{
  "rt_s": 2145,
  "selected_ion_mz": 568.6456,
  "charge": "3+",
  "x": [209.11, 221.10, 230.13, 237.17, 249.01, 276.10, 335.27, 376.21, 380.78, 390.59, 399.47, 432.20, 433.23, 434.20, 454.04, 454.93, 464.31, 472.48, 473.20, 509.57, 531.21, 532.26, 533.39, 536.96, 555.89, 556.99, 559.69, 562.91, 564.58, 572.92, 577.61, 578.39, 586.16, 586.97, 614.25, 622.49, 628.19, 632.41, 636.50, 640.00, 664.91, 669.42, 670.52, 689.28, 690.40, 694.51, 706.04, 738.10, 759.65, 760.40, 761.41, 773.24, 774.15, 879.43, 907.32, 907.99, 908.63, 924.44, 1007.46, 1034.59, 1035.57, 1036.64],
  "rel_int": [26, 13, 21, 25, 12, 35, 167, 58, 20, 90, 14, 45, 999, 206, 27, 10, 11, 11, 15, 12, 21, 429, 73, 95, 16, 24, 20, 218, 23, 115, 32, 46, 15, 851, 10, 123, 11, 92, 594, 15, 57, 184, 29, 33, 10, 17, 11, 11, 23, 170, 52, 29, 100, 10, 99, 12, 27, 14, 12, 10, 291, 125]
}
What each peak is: 376.21 [y1], 433.23 [y2], 532.26 [y3], 669.42 [y4], 335.27 [y4²⁺], 536.96 [y8²⁺], 632.41 [b3], 689.28 [b4], 760.40 [b5], 907.32 [b6], 1035.57 [b7], 586.97 [b8²⁺], 636.50 [b9²⁺], 664.91 [b10²⁺], 562.91 [precursor-H2O³⁺], 434.20 [y2 isotope], 533.39 [y3 isotope], 670.52 [y4 isotope], 690.40 [b4 isotope], 761.41 [b5 isotope], 1036.64 [b7 isotope]
Peptide: [TMT6plex]-SWEGAFQHVGK[TMT6plex]
Chance of being right: 99%
Close rivals: n/a
Calculated monoisotopic mass: 1702.9197 Da | Explained intensity: 81% | Backbone bonds with an ion: 8 of 10 | From protein: Elongation factor 1-gamma (EEF1G, P26641) | Residues: 418-428 | Organism: Homo sapiens | Measured neutral mass: 1702.915 Da | Stretches of unproven order: S1-E3

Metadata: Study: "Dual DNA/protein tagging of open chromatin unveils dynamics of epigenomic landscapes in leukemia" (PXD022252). Taxon: Homo sapiens. Sample details: material: nuclear lysate; extract: streptavidin enrichment of biotin-tagged chromatin proteins. The digesting enzyme was trypsin. For these measurements the instrument was LTQ Orbitrap and fragmentation was done by CID. Fragment tolerance: 0.5 m/z.